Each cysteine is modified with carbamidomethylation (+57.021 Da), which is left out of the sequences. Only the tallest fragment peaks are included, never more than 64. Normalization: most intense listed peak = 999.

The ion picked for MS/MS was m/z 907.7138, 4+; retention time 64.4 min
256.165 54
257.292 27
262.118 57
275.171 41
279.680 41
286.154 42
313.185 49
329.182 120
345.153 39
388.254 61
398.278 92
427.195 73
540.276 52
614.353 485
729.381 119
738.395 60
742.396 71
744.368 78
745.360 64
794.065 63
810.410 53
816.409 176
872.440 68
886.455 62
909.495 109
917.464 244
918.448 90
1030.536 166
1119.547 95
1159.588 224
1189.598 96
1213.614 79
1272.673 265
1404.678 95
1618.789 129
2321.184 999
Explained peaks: 262.118 int(FN) | 275.171 y(2) | 313.185 int(QLA) | 329.182 b(3) | 388.254 y(3) | 427.195 int(PQSN) | 540.276 int(PQSNI) | 614.353 y(5) | 729.381 y(6) | 816.409 y(7) | 872.440 b(8) | 917.464 y(8) | 1030.536 y(9) | 1159.588 y(10) | 1272.673 y(11) | 1404.678 b(13) | 1618.789 b(15)
Likeliest peptide: SQLANETKPFNSSITPTPQSNIIEITSDPEIQK (0.90)
Molecular formula: C157H255N41O57; Calculated mass: 3626.8316 Da; Precursor mass error: -1.5 ppm; Share of listed intensity explained: 52%; Bonds covered: 13 of 32; Protein: Iron-sulfur assembly protein 1 (ISA1, Q5AC29); Location: 92-124; Observed mass: 3626.826 Da; Residues the ladder does not order: S1-L3, A4-K8, P9-S13, I14-T15, P16-I22, P29-E30, Q32-K33

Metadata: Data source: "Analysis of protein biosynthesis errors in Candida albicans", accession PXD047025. The sample under study is from Candida albicans. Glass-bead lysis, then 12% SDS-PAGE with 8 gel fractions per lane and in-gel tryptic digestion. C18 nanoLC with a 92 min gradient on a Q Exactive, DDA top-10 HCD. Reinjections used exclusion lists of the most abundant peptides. Sample conditions: strain: T0; genotype: wild type; material: cells; medium: YPD; time: exponential phase (OD 1.0-1.5). Cleaved with trypsin. Run on Q Exactive.